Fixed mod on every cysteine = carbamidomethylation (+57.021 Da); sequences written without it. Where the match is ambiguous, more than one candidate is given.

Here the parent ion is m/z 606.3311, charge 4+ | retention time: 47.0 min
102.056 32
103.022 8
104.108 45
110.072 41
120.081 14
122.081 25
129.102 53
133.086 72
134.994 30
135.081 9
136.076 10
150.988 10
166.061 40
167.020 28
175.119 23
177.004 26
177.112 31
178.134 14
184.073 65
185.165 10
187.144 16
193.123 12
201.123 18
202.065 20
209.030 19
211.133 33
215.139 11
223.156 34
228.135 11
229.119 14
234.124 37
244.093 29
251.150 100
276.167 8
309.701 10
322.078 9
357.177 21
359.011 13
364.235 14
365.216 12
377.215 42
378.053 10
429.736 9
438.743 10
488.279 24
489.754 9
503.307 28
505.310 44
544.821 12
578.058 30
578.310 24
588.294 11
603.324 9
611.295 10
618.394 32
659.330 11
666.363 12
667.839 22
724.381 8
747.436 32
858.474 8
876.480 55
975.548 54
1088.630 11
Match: LHLNKEQDLNEIVEELKTTR [0.99]
Elemental formula: C104H176N30O36
Monoisotopic mass: 2421.2864 Da
Precursor error: +3.7 ppm
Cleavages seen: 14 of 19
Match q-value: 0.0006
Measured neutral mass: 2421.295 Da
Peak labels: y1 at 175.119, y2 at 276.167, y3 at 377.215, y4 at 505.310, y5 at 618.394, y5^2 at 309.701, y6 at 747.436, y7 at 876.480, y7^2 at 438.743, y8 at 975.548, y8^2 at 488.279, y9 at 1088.630, y9^2 at 544.821, y11^2 at 666.363, y19^4 at 578.058, b2 at 251.150, b3 at 364.235, b8^2 at 489.754, b11^2 at 667.839, b12^2 at 724.381, y6-18^2 at 365.216, y7-18 at 858.474, y7-18^2 at 429.736, b11-17^2 at 659.330, a2 at 223.156, int. DL-28 at 201.123, int. LN at 228.135, int. DL at 229.119, int. QD at 244.093, int. QDL at 357.177, imm. E at 102.056, imm. H at 110.072, y19^4 isotope at 578.310

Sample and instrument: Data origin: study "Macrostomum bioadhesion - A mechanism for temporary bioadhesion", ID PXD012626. organism=Macrostomum lignano. Sample conditions: strain: DV1. Digestion: trypsin. Mass spectrometer: Q Exactive. Fragmentation method: HCD.